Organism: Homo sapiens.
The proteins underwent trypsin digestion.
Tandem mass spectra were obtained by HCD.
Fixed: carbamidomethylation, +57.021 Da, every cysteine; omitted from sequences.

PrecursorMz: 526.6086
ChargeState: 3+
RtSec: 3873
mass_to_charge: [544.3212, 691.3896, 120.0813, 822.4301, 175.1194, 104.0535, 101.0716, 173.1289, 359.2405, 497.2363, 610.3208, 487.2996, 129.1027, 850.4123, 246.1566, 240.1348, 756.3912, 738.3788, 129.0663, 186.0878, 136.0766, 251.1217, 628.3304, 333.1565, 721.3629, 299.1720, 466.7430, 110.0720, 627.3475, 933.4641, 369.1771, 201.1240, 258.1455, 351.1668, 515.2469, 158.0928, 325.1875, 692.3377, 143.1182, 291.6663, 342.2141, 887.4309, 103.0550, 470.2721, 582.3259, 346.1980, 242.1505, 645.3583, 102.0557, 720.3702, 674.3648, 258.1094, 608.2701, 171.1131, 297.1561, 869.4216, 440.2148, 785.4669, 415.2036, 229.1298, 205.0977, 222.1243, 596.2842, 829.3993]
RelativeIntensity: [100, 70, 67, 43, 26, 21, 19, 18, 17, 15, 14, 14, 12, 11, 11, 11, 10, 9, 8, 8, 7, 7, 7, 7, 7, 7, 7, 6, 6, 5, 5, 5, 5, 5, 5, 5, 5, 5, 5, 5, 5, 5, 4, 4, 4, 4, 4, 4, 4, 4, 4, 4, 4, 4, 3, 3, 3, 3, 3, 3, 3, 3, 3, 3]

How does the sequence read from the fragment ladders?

For precursor m/z 526.6086 and charge 3+: neutral mass 1576.804 Da.

Beginning at water plus a proton (19.018), read the y ions from the C-terminus:
y1 175.1194: +156.1016 = R
y2 246.1566: +71.0372 = A
y3 359.2405: +113.0839 = L/I
y4 487.2996: +128.0591 = Q
y5 544.3212: +57.0216 = G
y6 691.3896: +147.0684 = F
y7 822.4301: +131.0405 = M
Step from the last y ion to MH+: 755.38 = a stretch that the mass alone does not identify

For the b series, read from the N-terminus and start from a proton (1.007):
b2 258.1455: +257.1382 = tentatively E + K, or R + T, order unknown
b? 515.2469: +257.1014 = tentatively A + W, or C(+57.02) + P, or E + Q, order unknown
b? 628.3304: +113.0835 = L/I
b? 756.3912: +128.0608 = Q
b? 887.4309: +131.0397 = M

From these steps alone: [257.1382][257.1014]LQMFGQLAR. Each L may be isoleucine.

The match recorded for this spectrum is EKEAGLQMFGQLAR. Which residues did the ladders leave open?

Gap 257.1382 -> EK (257.138)
Gap 257.1014 -> EAG (257.101)
Whole peptide: calculated 1576.803 Da, measured 1576.804.

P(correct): 99%
Assignments: {"immonium Q": 101.0716, "a_1": 102.0557, "immonium M": 104.0535, "immonium F": 120.0813, "int. AG": 129.0663, "int. GL-CO": 143.1182, "y_1-NH3": 158.0928, "int. GL": 171.1131, "y_1": 175.1194, "int. GQ": 186.0878, "int. FG": 205.0977, "y_2-NH3": 229.1298, "b_2-H2O": 240.1348, "int. LQ": 242.1505, "y_2": 246.1566, "int. EAG": 258.1094, "b_2": 258.1455, "int. GLQ": 299.1720, "int. FGQ": 333.1565, "y_3-NH3": 342.2141, "y_6^2+": 346.1980, "y_3": 359.2405, "b_3-H2O": 369.1771, "b_4-H2O": 440.2148, "y_4-NH3": 470.2721, "y_4": 487.2996, "b_5-H2O": 497.2363, "b_5": 515.2469, "y_5": 544.3212, "b_6-H2O": 610.3208, "b_6": 628.3304, "y_6-NH3": 674.3648, "y_6": 691.3896, "b_7-H2O": 738.3788, "b_7": 756.3912, "y_7": 822.4301, "b_8-H2O": 869.4216, "b_8": 887.4309, "y_8-NH3": 933.4641}